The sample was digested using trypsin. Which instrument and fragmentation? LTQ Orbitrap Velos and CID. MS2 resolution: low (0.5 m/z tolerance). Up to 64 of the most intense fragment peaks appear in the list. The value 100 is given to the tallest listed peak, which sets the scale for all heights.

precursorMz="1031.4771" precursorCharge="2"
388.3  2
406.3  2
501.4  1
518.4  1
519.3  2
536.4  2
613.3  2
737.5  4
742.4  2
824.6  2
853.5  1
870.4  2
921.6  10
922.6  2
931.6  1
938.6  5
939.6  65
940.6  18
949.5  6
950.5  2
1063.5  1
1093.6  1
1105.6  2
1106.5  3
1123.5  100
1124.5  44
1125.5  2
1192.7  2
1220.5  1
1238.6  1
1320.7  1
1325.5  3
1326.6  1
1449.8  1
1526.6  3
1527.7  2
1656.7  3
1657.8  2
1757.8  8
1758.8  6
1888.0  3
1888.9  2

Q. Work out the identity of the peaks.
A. y4 at 613.3; y5 at 742.4; y6 at 870.4; y9 at 1123.5; y11 at 1325.5; y13 at 1656.7; b1 at 406.3; b3 at 737.5; b4 at 824.6; b5 at 939.6; b7 at 1093.6; b8 at 1192.7; b9 at 1320.7; b10 at 1449.8; b13 at 1888.0; y9-H2O at 1105.6; y9-NH3 at 1106.5; y12-NH3 at 1526.6; b2-H2O at 501.4; b5-H2O at 921.6; b5 isotope at 940.6; y9 isotope at 1124.5; y11 isotope at 1326.6; y12-NH3 isotope at 1527.7; y13 isotope at 1657.8; b13 isotope at 1888.9

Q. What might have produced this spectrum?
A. [iTRAQ8plex]-TLW[Dioxidation]SDPGVQEC[Carbamidomethyl]YDR
P(correct): 0.90
Next best: none in contention

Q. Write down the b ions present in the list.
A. b1, b3, b4, b5, b7, b8, b9, b10 and b13.

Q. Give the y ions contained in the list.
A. y4, y5, y6, y9, y11 and y13.